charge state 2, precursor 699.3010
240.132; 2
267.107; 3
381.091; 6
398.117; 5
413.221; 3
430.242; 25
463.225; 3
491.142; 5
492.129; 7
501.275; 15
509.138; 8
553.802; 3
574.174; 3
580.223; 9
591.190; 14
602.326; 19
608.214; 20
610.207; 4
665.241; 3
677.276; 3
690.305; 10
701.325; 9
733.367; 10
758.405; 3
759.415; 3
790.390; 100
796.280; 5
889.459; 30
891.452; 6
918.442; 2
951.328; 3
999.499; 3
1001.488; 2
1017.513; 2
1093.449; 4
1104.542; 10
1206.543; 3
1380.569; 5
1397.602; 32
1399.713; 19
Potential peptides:
- C(cys)ASQVGMTAPGTR [0.85]
- something else [0.15]
Mods: cysteinylation on C1
Chemical formula: C53H92N18O20S3
Theoretical neutral mass: 1396.5897 Da
Explained intensity: 78%
Bond coverage: 8 of 12
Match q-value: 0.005
Protein: Calponin-2 (CNN2, Q99439)
Taxon: Homo sapiens
Neutral mass: 1396.587 Da
Stretches of unproven order: C1-A2, P10-R13
Annotated peaks:
m/z 430.242: y4
m/z 501.275: y5
m/z 602.326: y6
m/z 733.367: y7
m/z 790.390: y8
m/z 889.459: y9
m/z 1017.513: y10
m/z 1104.542: y11
m/z 381.091: b3
m/z 608.214: b5
m/z 665.241: b6
m/z 796.280: b7
m/z 413.221: y4-NH3
m/z 999.499: y10-H2O
m/z 491.142: b4-H2O
m/z 492.129: b4-NH3
m/z 591.190: b5-NH3
m/z 951.328: b9-NH3
m/z 580.223: a5
m/z 690.305: p-H2O²⁺
m/z 1397.602: p

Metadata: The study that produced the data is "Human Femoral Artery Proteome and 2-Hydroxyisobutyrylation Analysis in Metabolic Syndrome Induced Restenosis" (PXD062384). The sample was obtained from Homo sapiens. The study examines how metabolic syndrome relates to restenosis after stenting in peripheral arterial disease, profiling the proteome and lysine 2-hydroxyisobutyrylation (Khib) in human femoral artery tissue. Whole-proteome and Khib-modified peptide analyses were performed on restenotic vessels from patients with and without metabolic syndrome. Proteins were proteolysed with trypsin. Instrument of acquisition: timsTOF Pro. Fragments with a clear isotope pattern were recalculated as singly charged ions.